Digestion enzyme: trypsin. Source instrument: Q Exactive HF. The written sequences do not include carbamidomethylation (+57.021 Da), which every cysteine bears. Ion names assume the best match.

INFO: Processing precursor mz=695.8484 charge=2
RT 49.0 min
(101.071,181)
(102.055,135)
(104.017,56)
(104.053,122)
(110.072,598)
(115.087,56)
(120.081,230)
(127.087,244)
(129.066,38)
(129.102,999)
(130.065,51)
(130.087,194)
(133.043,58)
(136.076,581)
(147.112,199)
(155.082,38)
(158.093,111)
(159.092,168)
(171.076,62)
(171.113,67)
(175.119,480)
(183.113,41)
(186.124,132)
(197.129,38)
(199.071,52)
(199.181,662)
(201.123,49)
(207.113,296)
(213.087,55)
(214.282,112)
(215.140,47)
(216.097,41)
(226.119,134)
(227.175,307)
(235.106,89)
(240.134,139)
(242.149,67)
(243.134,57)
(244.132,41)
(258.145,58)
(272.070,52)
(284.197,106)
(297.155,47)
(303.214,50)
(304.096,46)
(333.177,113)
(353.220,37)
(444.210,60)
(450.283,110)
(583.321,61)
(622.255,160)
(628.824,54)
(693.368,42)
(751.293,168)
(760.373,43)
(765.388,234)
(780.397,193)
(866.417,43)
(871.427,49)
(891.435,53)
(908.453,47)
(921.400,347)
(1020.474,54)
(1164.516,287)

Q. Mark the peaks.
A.
imm E	102.055
y1-H2O	129.102
y1-NH3	130.087
imm C(cam)	133.043
y1	147.112
a2	199.181
b2	227.175
LGS-H2O internal	240.134
y2-H2O	244.132
LGS internal	258.145
b3	284.197
y3	333.177
b4-H2O	353.220
y4-H2O	444.210
y5	622.255
y6	751.293
y8	921.400
y9	1020.474
y11	1164.516

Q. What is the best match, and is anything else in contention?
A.
#1 ILGSVGIECEADK	almost certain, 99%

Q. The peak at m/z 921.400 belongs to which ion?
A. You are looking at y8 at m/z 921.400, which corresponds to the last 8 residues (GIECEADK), charge 1+.